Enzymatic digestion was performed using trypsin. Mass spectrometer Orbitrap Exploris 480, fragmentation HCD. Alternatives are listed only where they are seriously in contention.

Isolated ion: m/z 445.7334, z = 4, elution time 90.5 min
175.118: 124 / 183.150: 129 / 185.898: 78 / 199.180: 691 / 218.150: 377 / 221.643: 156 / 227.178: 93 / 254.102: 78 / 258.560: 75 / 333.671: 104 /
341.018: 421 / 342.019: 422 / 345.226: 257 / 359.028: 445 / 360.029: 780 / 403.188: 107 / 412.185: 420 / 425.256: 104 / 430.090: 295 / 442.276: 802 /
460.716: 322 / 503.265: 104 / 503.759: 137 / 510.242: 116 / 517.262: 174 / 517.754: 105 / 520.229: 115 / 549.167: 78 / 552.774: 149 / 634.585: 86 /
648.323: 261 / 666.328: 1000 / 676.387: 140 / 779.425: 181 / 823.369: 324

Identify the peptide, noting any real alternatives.
#1 DTRHPTDPLASFPGLR [confident, 99%]

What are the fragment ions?
y1 at 175.118, y4 2+ at 221.643, y3 at 345.226, b7-H2O 2+ at 403.188, b7 2+ at 412.185, y4-NH3 at 425.256, y4 at 442.276, b8 2+ at 460.716, b4 at 510.242, b9 2+ at 517.262, b10 2+ at 552.774, y6 at 676.387, b7 at 823.369